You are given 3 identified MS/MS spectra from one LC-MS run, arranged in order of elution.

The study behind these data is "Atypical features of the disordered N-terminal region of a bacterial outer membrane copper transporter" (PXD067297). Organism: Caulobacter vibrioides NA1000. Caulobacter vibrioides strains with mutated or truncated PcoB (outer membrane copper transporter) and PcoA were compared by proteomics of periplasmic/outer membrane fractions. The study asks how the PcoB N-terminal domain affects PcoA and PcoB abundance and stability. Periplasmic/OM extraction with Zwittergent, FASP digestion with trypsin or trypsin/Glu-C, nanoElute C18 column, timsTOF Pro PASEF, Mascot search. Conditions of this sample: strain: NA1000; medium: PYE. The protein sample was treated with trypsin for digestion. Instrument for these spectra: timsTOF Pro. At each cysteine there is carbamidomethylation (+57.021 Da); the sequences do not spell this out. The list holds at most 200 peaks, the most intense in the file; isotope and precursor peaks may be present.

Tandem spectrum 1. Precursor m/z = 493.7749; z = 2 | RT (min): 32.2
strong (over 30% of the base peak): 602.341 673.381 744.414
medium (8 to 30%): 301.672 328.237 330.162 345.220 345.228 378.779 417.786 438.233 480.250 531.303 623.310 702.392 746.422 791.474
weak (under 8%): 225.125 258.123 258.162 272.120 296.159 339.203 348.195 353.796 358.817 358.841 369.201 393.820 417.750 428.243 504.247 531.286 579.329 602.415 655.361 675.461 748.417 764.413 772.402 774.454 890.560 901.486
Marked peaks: {"345.228": "y3 +VAR", "531.303": "y4 +W", "602.341": "y5 +A", "301.672": "y5^2", "673.381": "y6 +A", "744.414": "y7 +A", "225.125": "b2-H2O", "296.159": "b3-H2O", "438.233": "b5-H2O", "258.123": "AW internal"}
Leading candidate: ELAAAWVAR - 99%
Explained intensity: 57%; Cleavages seen: 5 of 8; Precursor neutral mass: 985.535 Da

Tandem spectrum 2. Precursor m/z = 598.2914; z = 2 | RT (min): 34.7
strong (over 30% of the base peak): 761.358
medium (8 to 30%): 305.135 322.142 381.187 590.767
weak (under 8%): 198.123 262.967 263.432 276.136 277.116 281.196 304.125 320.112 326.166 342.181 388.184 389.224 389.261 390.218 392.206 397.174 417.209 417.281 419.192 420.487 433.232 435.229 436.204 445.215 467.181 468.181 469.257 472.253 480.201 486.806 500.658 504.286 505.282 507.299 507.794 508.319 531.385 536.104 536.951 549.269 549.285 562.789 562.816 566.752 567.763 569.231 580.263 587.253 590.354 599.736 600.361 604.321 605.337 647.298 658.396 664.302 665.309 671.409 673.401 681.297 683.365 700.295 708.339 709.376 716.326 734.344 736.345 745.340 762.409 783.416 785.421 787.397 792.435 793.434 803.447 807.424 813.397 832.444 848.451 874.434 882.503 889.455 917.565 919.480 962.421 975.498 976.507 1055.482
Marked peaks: {"436.204": "y3 +TCR", "549.285": "y4 +L", "664.302": "y5 +D", "761.358": "y6 +P", "381.187": "y6^2", "874.434": "y7 +I", "975.498": "y8 +T", "322.142": "b3 +GYT", "435.229": "b4 +I", "647.298": "b6 +PD", "304.125": "b3-H2O", "417.209": "b4-H2O", "587.253": "PDLTC internal", "665.309": "y5 13C"}
Leading candidate: GYTIPDLTCR - 99%
Explained intensity: 43%; Cleavages seen: 6 of 9; Precursor neutral mass: 1194.568 Da

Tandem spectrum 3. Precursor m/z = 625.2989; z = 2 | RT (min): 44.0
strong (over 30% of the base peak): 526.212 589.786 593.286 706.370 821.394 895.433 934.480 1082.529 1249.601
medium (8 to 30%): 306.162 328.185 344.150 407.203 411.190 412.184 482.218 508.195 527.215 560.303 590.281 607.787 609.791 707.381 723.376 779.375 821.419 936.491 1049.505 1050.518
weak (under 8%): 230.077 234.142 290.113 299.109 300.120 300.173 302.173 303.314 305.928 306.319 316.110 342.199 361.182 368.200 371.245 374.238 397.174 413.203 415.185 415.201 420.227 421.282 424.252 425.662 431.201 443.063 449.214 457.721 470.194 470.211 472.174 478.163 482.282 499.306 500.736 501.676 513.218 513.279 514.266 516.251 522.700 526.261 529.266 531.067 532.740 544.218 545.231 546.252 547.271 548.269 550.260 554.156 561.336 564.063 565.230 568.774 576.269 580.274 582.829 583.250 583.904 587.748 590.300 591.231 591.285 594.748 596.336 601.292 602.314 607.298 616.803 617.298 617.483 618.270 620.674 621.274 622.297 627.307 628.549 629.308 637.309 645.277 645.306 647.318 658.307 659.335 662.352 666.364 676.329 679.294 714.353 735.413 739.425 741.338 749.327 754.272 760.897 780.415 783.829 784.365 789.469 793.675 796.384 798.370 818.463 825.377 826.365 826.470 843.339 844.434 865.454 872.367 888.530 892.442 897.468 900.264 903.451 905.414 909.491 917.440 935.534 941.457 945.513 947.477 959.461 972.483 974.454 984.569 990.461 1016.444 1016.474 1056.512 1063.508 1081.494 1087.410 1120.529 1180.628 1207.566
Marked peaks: {"306.162": "y2 +MR", "407.203": "y3 +T", "593.286": "y4 +W", "706.370": "y5 +L", "821.394": "y6 +D", "934.480": "y7 +L", "1049.505": "y8 +D", "1120.529": "y9 +A", "316.110": "b3 +EAD", "544.218": "b5 +LD", "516.251": "y8-H2O^2", "411.190": "b4-H2O", "526.212": "b5-H2O", "825.377": "b7-H2O", "342.199": "LDL internal", "415.185": "ADLD internal", "527.215": "b5-H2O 13C"}
Leading candidate: EADLDLWTMR - 99%
Explained intensity: 29%; Cleavages seen: 8 of 9; Precursor neutral mass: 1248.583 Da